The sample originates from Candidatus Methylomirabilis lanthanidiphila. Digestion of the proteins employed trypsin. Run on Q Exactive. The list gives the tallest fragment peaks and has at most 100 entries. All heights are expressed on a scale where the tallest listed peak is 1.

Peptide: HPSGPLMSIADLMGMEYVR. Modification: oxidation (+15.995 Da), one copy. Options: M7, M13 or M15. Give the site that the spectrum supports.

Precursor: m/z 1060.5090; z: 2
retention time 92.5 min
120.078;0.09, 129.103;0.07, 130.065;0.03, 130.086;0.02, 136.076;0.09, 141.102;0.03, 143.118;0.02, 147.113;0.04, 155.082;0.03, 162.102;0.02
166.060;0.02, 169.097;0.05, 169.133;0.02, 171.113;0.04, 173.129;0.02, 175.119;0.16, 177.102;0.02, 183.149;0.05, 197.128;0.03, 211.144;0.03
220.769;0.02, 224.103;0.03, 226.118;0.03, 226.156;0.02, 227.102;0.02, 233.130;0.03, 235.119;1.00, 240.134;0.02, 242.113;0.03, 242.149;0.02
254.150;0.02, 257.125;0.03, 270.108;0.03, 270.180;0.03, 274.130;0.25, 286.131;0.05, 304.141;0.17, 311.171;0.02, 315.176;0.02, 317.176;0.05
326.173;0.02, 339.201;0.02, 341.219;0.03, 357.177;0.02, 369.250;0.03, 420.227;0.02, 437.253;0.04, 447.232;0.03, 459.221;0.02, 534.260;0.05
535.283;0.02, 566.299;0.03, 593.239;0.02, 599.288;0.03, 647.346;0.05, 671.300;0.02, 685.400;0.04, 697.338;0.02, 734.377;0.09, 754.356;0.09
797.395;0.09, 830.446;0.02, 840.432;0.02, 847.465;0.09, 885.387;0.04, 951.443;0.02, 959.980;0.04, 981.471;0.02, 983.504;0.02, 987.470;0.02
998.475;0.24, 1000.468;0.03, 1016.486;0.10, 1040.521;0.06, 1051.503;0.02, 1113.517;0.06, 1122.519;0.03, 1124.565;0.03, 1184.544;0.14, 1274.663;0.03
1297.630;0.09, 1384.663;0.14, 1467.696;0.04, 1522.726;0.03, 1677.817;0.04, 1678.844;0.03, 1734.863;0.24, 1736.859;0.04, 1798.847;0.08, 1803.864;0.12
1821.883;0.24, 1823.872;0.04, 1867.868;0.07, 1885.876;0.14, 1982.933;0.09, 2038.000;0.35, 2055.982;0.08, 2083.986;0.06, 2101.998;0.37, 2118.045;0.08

When tested against y8 at 998.475, y10 at 1184.544 and y12 at 1384.663, the placement at M7 holds and the placement at M13 does not. The ions y8 at 998.475, y10 at 1184.544 and y12 at 1384.663 fit M7 and not M15. The modification sits at M7, so the peptide is HPSGPLM[Oxidation]SIADLMGMEYVR.

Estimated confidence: very strong
Annotated peaks: 235.119 b2, 998.475 y8, 1734.863 y16-CH4SO, 1821.883 y17-CH4SO, 304.141 b3-H2O, 175.119 y1, 1184.544 y10, 1885.876 y17, 1384.663 y12, 1982.933 y18, 1297.630 y11, 136.076 imm Y, 754.356 y6, 1798.847 y16, 1867.868 y17-H2O, 1113.517 y9, 183.149 int. PL-CO, 1467.696 y13-CH4SO, 885.387 y7, 437.253 y3, 224.103 int. PSG-H2O, 1122.519 b11, 242.113 int. PSG, 599.288 int. PSGPLM[Oxidation], 211.144 int. PL, 566.299 y4, 155.082 int. GP, 697.338 y5, 1051.503 p-H2O++, 420.227 y3-NH3, 981.471 y8-NH3